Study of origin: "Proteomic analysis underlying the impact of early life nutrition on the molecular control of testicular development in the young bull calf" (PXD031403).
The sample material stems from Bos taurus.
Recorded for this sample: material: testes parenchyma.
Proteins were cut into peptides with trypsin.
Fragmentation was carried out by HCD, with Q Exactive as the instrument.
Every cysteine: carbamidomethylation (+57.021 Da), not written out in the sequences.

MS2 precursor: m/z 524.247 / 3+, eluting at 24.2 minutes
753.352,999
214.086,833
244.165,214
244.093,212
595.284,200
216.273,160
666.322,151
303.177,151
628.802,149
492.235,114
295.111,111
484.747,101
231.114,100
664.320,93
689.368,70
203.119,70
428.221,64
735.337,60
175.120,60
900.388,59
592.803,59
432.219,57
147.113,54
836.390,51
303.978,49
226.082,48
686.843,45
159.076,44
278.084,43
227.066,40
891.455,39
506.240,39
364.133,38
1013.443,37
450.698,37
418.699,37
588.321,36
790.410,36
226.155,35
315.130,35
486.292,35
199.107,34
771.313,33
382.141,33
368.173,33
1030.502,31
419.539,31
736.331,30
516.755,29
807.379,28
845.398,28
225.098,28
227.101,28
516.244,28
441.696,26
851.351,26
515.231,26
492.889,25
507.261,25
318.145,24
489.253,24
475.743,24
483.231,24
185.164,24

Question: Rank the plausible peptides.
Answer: {"DQAPEGKDEDLEPK": "very high"}

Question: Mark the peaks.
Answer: 147.11 = y1; 244.17 = y2; 486.29 = y4; 1030.50 = y9; 628.80 = y11(2+); 419.54 = y11(3+); 664.32 = y12(2+); 244.09 = b2; 315.13 = b3; 226.16 = y2-18; 226.08 = b2-18; 227.07 = b2-17
Another precursor seems to contribute: FM(+15.99)SAYEQR, 2+, precursor 524.23. Ions: 175.12 = y1; 295.11 = b2; 303.18 = y2; 382.14 = b3; 432.22 = y3; 595.28 = y4; 666.32 = y5; 753.35 = y6; 900.39 = y7